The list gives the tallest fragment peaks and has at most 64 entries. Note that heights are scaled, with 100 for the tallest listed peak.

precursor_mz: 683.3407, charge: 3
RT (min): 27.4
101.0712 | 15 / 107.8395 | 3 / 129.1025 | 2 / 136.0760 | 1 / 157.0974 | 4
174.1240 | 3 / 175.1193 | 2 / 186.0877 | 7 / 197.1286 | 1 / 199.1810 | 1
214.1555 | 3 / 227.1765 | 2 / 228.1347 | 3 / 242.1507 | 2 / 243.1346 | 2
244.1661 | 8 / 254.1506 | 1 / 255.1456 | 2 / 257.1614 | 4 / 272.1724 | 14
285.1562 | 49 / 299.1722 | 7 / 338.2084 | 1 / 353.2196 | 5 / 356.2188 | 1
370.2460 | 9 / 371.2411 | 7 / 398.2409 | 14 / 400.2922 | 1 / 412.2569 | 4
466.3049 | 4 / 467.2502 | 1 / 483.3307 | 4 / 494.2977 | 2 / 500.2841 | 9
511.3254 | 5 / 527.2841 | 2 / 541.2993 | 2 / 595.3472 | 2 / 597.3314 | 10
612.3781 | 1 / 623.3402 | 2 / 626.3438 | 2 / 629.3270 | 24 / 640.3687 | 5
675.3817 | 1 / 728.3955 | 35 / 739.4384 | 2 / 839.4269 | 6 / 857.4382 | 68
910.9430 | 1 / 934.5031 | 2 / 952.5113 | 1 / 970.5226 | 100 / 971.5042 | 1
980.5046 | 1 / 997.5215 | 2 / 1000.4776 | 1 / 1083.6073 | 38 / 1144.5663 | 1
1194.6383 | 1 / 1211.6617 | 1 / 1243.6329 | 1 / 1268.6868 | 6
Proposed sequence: INYDEAVVDEYKHIDPK
Assignment confidence: highly likely, 90%
Modifications: none
Calculated mass: 2046.9898 Da
Precursor mass error: +5.1 ppm
Intensity explained: 4%
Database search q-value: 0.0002
Source protein: Carboxymuconolactone decarboxylase:Alkylhydroperoxidase AhpD core domain (cmd, Q6LZR3)
Protein positions: 44-60
Observed mass: 2047.000 Da
Stretches of unproven order: I1-N2, Y3-V7, D9-D15, P16-K17
Marked peaks: y1-H2O at 129.1025; Imm-Y at 136.0760; b2 at 228.1347; y2 at 244.1661; y15++ at 910.9430; y9 at 1144.5663; y10 at 1243.6329

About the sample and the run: The study's record names Nitratidesulfovibrio vulgaris str. Hildenborough and Methanococcus maripaludis S2. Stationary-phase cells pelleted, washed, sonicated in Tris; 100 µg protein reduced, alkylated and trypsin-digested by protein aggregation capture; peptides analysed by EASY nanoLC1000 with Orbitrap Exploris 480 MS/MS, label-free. Experimental condition: treatment: monoculture; material: whole cells; medium: CCMA medium, anaerobic, 37 °C; time: stationary phase. Digestion enzyme: trypsin. The spectra come from Orbitrap Exploris 480, and fragmentation was by HCD.